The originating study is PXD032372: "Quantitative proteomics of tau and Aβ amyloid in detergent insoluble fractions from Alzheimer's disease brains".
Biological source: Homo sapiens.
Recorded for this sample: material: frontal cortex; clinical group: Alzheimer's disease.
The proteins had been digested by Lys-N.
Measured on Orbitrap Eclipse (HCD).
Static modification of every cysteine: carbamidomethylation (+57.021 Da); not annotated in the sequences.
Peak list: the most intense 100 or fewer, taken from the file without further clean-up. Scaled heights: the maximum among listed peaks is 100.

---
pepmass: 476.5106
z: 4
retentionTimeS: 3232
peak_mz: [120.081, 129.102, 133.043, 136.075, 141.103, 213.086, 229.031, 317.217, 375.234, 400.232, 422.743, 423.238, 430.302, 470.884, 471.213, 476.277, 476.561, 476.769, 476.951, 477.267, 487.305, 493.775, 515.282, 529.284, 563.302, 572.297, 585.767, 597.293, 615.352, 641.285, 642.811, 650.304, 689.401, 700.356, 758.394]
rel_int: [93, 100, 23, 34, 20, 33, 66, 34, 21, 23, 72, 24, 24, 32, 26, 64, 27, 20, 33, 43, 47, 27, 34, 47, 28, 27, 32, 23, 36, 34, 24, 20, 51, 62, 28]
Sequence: KGRVFANAPDSACVIGLK
Est. probability: 90%
Other candidates: none
Elemental formula: C83H139N25O24S
Theoretical neutral mass: 1902.0146 Da
Mass error: -0.7 ppm
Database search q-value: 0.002
From protein: ATP-dependent 6-phosphofructokinase, liver type (PFKL, P17858)
Species: Homo sapiens
Ions assigned: 317.217 (y3); 430.302 (y4); 689.401 (y6); 422.743 (b8²⁺); 572.297 (b11²⁺); 129.102 (y1-H2O); 120.081 (immonium F); 133.043 (immonium C(cam))